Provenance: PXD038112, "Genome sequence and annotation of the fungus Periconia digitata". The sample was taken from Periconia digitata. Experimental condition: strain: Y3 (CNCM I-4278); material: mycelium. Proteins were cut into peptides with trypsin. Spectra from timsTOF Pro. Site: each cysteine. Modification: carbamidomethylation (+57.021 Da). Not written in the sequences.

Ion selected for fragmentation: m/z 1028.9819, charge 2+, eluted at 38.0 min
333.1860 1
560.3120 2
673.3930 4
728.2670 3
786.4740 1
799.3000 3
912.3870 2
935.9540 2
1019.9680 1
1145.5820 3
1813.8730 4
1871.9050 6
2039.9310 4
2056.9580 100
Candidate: DAGPEEEALDDEILNLGTR
Posterior probability: 0.99
Modified residues: none
Monoisotopic mass: 2055.9597 Da
Mass error: -5.1 ppm
Explained intensity: 92%
Cleavages seen: 9 of 18
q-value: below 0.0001
From protein: 26S proteasome regulatory subunit 6A (PDIGIT_LOCUS13482, A0A9W4UT85)
Position in protein: 33-51
Order taken from the database: D1-A2, P4-E7, D10-E12, N15-L16, G17-R19
Peak assignments:
333.1860 1 y3
560.3120 2 y5
673.3930 4 y6
728.2670 3 b7
786.4740 1 y7
799.3000 3 b8
912.3870 2 b9
935.9540 2 y17++
1019.9680 1 precursor-H2O++
1145.5820 3 y10
1813.8730 4 y16
1871.9050 6 unknown
2039.9310 4 unknown
2056.9580 100 precursor